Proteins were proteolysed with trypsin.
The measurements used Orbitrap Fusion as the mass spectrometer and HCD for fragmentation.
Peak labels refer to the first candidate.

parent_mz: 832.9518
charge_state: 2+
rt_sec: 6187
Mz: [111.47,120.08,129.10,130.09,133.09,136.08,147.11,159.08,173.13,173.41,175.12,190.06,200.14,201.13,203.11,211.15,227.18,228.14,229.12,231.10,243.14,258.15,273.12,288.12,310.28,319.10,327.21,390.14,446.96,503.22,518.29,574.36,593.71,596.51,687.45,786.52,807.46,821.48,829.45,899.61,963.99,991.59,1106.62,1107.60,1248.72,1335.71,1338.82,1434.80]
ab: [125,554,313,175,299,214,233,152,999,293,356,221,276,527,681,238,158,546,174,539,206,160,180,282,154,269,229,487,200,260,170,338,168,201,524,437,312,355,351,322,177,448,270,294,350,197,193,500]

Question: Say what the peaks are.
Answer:
ion	m/z
y1 +K	147.11
y5	574.36
y6 +L	687.45
y7 +V	786.52
y8 +L	899.61
y11 +SDF	1248.72
y13 +GE	1434.80
b2 +TE	231.10
b3 +G	288.12
y1-H2O	129.10
y1-NH3	130.09
a2	203.11
VLN internal	327.21
immonium F	120.08

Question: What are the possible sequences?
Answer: TEGESDFLVLNSLLK
P(correct): 0.99

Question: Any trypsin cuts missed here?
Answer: The peptide contains none.

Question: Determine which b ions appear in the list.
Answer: b2 and b3.

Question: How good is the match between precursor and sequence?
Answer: Taking 832.9407 as the calculated m/z, the error equals +13.3 ppm.

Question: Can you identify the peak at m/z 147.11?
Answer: mz=147.11; ion=y1; description=the last residue (K), charge 1+